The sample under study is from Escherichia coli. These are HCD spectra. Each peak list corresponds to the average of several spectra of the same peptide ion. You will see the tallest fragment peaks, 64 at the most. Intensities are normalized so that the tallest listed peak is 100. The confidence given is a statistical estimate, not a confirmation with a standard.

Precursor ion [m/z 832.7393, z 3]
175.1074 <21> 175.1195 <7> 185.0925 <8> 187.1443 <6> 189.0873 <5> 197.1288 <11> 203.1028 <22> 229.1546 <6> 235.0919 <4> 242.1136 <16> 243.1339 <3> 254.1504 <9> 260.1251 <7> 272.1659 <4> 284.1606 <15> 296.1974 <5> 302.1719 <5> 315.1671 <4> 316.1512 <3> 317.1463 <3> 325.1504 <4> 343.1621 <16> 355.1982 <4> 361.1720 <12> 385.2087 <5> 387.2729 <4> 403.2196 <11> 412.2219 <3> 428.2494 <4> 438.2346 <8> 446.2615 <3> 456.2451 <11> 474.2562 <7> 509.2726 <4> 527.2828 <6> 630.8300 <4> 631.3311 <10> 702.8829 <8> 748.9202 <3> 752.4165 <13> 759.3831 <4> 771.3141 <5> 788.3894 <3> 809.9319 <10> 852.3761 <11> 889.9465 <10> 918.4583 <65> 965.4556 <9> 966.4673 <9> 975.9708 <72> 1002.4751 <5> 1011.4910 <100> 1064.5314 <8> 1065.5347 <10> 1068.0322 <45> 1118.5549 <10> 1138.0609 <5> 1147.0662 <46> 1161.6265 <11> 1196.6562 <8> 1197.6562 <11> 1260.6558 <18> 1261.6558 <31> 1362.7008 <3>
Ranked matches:
- TTGTLADGC(+57.02)DVSRPGN(+0.98)LTYEIVR: fairly confident, 90%
Elemental formula: C104H170N30O39S
Calculated mass: 2495.1962 Da
Intensity explained: 17%
Cleavages seen: 6 of 22
Protein's organism: Escherichia coli
Fragment assignments:
175.1074 <21>[a2] 175.1195 <7>[y1] 185.0925 <8>[b2-H2O] 187.1443 <6>[?] 189.0873 <5>[?] 197.1288 <11>[?] 203.1028 <22>[b2] 229.1546 <6>[?] 235.0919 <4>[?] 242.1136 <16>[b3-H2O] 243.1339 <3>[?] 254.1504 <9>[?] 260.1251 <7>[b3] 272.1659 <4>[?] 284.1606 <15>[?] 296.1974 <5>[?] 302.1719 <5>[?] 315.1671 <4>[?] 316.1512 <3>[?] 317.1463 <3>[?] 325.1504 <4>[?] 343.1621 <16>[b4-H2O] 355.1982 <4>[?] 361.1720 <12>[b4] 385.2087 <5>[?] 387.2729 <4>[y3] 403.2196 <11>[?] 412.2219 <3>[?] 428.2494 <4>[?] 438.2346 <8>[?] 446.2615 <3>[a5] 456.2451 <11>[b5-H2O] 474.2562 <7>[b5] 509.2726 <4>[?] 527.2828 <6>[b6-H2O] 630.8300 <4>[?] 631.3311 <10>[?] 702.8829 <8>[?] 748.9202 <3>[?] 752.4165 <13>[?] 759.3831 <4>[?] 771.3141 <5>[?] 788.3894 <3>[?] 809.9319 <10>[?] 852.3761 <11>[?] 889.9465 <10>[?] 918.4583 <65>[?] 965.4556 <9>[?] 966.4673 <9>[?] 975.9708 <72>[?] 1002.4751 <5>[?] 1011.4910 <100>[?] 1064.5314 <8>[?] 1065.5347 <10>[?] 1068.0322 <45>[?] 1118.5549 <10>[?] 1138.0609 <5>[?] 1147.0662 <46>[?] 1161.6265 <11>[?] 1196.6562 <8>[?] 1197.6562 <11>[?] 1260.6558 <18>[?] 1261.6558 <31>[?] 1362.7008 <3>[?]